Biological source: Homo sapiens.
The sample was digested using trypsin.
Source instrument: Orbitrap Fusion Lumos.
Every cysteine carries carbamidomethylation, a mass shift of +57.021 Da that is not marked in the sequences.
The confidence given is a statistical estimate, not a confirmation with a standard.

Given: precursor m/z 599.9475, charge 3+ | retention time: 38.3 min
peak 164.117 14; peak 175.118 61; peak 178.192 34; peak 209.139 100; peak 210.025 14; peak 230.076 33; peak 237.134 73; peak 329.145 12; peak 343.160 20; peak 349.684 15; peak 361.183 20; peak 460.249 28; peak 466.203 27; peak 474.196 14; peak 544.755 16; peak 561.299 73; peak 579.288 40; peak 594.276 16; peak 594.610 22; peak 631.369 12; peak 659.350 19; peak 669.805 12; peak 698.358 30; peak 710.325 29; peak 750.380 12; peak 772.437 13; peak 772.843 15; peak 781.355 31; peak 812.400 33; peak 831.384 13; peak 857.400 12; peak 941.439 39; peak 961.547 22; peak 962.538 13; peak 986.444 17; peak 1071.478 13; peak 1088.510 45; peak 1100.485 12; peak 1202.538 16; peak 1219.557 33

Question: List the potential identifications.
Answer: HVDNIMFENHTVADR
Est. probability: 0.99

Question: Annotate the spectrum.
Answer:
mz,ion
175.118,y1+
361.183,y3+
460.249,y4+
561.299,y5+
698.358,y6+
349.684,y6++
812.400,y7+
941.439,y8+
1088.510,y9+
544.755,y9++
1219.557,y10+
781.355,y13++
237.134,b2+
466.203,b4+
579.288,b5+
710.325,b6+
857.400,b7+
986.444,b8+
1100.485,b9+
669.805,b11++
1071.478,y9-NH3+
1202.538,y10-NH3+
772.843,y13-NH3++
209.139,a2+
594.276,p-NH3+++
230.076,internal-DN
329.145,internal-VDN
343.160,internal-DNI
594.610,p-NH3+++ 13C